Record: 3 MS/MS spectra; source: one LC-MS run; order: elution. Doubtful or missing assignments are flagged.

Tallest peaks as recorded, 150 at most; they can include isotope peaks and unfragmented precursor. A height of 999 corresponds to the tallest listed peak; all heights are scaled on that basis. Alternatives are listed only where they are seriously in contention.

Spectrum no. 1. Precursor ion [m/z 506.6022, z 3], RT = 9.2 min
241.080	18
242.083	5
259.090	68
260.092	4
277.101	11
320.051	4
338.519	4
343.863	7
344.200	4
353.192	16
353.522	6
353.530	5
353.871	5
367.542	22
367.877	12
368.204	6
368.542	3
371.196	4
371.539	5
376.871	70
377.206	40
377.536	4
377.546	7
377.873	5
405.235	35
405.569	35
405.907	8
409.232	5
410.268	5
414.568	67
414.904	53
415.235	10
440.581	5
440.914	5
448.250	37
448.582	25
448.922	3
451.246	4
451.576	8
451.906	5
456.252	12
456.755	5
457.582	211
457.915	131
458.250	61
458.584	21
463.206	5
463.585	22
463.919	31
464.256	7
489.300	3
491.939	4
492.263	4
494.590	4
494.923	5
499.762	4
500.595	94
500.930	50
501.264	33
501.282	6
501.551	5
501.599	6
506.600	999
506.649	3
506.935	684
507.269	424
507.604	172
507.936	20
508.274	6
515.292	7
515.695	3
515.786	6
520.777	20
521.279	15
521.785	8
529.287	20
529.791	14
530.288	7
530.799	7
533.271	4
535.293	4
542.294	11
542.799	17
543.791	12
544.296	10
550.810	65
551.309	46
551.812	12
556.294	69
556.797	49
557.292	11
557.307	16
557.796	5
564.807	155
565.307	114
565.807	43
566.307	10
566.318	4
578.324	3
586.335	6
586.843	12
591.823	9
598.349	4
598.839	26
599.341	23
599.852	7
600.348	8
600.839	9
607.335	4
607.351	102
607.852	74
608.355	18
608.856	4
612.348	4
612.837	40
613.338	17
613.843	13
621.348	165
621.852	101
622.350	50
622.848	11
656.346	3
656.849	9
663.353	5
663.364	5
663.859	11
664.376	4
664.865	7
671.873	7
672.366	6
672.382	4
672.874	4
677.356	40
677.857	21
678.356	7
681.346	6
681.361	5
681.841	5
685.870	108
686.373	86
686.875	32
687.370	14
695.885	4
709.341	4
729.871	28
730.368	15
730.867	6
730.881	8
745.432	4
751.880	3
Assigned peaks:
ion	m/z
y2 +EE	277.101
y11(2+)	681.346
b3 +RPR	410.268
b8(2+)	529.287
b9(2+) +A	564.807
b10(2+) +I	621.348
b11(2+) +E	685.870
y2-H2O	259.090
b7-H2O(2+)	456.252
b8-NH3(2+)	520.777
b9-NH3(2+)	556.294
b10-H2O(2+)	612.348
b10-NH3(2+)	612.837
b11-NH3(2+)	677.356
p-H2O(3+)	500.595
p(3+)	506.600
internal-PRERF	686.373
y2-H2O+i	260.092
b7-H2O(2+)+i	456.755
p-H2O(3+)+i	500.930
p-H2O(3+)+2i	501.264
p-H2O(3+)+3i	501.599
p(3+)+i	506.935
p(3+)+2i	507.269
p(3+)+3i	507.604
b8-NH3(2+)+i	521.279
b8-NH3(2+)+2i	521.785
b8(2+)+i	529.791
b8(2+)+2i	530.288
b9-NH3(2+)+i	556.797
b9(2+)+i	565.307
b9(2+)+2i	565.807
b9(2+)+3i	566.307
b10-NH3(2+)+i	613.338
b10-NH3(2+)+2i	613.843
b10(2+)+i	621.852
b10(2+)+2i	622.350
b10(2+)+3i	622.848
b11-NH3(2+)+i	677.857
b11-NH3(2+)+2i	678.356
internal-PRERF+i	687.370
Candidates, best first:
1) RPRERFSQAIEE: high, 85%
Elemental formula: C64H104N22O21
Theoretical neutral mass: 1516.7746 Da
Precursor neutral mass: 1516.785 Da

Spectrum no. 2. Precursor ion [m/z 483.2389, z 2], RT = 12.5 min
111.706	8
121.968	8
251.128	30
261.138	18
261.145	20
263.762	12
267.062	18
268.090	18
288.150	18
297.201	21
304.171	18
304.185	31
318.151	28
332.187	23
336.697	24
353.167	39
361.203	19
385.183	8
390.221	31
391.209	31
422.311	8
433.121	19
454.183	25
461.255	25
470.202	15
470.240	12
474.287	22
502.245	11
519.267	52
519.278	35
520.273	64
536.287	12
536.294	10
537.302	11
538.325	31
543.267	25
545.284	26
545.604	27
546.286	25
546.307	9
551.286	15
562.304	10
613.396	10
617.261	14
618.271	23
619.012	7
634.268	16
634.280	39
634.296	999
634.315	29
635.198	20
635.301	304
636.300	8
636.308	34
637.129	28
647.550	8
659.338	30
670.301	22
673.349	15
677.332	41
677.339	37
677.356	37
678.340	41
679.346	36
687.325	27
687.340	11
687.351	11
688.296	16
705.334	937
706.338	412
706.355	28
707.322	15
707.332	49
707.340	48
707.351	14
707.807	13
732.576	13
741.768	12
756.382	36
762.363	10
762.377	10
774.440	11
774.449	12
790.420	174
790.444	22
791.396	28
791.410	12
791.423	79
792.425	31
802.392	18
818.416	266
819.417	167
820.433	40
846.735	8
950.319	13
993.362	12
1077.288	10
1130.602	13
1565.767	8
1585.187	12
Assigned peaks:
ion	m/z
y2 +LE	261.145
y3 +A	332.187
b3 +RFS	391.209
b4 +Q	519.267
b5 +D	634.296
b6 +A	705.334
b6(2+)	353.167
b7 +L	818.416
b4-NH3	502.245
b4-H2O(2+)	251.128
b5-NH3	617.261
b6-H2O	687.325
a6	677.339
a7	790.420
b5+i	635.301
b5+2i	636.300
b5+2i	636.308
b6+i	706.338
b7+i	819.417
Candidates, best first:
1) RFSQDALE: high, 90%
Elemental formula: C41H64N12O15
Theoretical neutral mass: 964.4614 Da
Precursor neutral mass: 964.463 Da

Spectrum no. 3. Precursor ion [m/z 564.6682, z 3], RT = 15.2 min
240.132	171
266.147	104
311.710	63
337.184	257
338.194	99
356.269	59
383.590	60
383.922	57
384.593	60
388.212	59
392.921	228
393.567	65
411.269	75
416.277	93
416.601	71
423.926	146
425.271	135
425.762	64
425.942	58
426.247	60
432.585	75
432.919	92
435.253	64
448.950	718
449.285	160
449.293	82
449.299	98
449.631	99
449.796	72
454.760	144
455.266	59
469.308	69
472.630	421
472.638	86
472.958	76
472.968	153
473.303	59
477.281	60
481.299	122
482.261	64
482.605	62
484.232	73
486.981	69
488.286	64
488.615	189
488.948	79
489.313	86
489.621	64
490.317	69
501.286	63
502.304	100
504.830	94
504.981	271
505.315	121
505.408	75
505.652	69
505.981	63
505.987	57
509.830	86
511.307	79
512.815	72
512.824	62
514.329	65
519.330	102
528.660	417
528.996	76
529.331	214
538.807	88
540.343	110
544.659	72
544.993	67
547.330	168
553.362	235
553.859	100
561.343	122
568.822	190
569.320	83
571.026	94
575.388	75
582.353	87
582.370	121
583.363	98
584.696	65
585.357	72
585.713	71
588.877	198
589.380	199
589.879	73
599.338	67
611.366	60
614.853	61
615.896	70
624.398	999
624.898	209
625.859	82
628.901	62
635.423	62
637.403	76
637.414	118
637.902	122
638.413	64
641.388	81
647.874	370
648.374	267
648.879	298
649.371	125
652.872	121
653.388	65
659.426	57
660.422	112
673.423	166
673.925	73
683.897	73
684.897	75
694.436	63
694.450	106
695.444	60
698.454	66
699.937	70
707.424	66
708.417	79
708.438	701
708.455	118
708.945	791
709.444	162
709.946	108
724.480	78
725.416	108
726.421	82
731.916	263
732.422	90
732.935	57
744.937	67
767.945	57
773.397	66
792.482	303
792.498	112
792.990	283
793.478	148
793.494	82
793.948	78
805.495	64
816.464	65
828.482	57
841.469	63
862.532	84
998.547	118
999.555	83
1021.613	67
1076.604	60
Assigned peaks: no ion series assigned
Candidates, best first: unknown
Precursor neutral mass: 1690.983 Da

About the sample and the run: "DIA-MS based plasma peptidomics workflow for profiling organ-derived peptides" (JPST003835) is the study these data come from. Biological source: Mus musculus. The sample: material: muscle; extract: endogenous peptide extract. Prep note: protease digestion skipped. Run on timsTOF HT.